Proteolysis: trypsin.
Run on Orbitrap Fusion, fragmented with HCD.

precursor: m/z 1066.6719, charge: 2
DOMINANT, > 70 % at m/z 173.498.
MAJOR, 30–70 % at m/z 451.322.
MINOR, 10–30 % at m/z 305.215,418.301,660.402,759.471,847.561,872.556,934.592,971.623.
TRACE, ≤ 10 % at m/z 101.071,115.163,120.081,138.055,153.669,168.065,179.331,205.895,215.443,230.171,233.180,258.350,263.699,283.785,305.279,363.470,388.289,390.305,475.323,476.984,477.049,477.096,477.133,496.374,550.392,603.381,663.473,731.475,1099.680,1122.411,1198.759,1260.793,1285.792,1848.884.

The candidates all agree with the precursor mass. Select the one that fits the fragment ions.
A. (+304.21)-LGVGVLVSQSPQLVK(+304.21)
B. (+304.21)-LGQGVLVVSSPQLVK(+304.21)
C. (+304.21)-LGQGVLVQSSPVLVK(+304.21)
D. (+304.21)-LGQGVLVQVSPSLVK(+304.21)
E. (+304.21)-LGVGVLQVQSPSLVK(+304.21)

Answer: D ((+304.21)-LGQGVLVQVSPSLVK(+304.21)).

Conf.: 99%
Annotated peaks: 101.071 Q immonium, 305.215 cleaved tag, 390.305 a1, 418.301 b1, 451.322 y1, 475.323 b2, 550.392 y2, 603.381 b3, 660.402 b4, 663.473 y3, 731.475 a5, 759.471 b5, 847.561 y5, 872.556 b6, 934.592 y6, 971.623 b7, 1099.680 b8, 1198.759 b9, 1260.793 y9, 1285.792 b10